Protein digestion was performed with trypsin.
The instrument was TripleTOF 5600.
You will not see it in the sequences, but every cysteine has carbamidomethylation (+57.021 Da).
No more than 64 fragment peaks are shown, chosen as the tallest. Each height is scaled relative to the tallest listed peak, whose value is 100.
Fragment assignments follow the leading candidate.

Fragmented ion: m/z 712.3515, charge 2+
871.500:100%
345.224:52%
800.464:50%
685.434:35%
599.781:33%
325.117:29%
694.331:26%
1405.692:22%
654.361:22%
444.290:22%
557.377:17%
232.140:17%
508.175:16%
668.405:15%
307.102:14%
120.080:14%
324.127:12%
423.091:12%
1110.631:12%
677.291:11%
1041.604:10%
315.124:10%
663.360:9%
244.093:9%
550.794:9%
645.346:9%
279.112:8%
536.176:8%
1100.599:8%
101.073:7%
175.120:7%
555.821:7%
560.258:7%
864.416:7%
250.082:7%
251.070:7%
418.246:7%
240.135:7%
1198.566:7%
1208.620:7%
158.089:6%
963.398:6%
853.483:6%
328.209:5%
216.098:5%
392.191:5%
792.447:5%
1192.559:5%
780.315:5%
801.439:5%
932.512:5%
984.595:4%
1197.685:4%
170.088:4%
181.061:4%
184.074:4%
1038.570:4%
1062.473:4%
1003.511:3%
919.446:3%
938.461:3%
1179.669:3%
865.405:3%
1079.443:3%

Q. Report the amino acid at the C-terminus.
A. Residue: arginine (R).

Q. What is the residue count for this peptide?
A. 13 residues in total.

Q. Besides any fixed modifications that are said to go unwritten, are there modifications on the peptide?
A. Yes - phosphorylation on S3.

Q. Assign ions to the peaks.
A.
175.120 → y1 +R
232.140 → y2 +G
345.224 → y3 +L
444.290 → y4 +V
557.377 → y5 +L
685.434 → y6 +Q
800.464 → y7 +D
871.500 → y8 +A
1041.604 → y10 +GL
216.098 → b2 +QS
1192.559 → b11
668.405 → y6-NH3
853.483 → y8-H2O
1110.631 → y11-H3PO4
555.821 → y11-H3PO4 2+
423.091 → b4-NH3
536.176 → b5-NH3
101.073 → a1
663.360 → parent-H3PO4 2+
244.093 → internal DQ

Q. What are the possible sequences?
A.
#1 QSS[Phospho]GLADQLVLGR 0.99

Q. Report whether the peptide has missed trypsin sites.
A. There are none.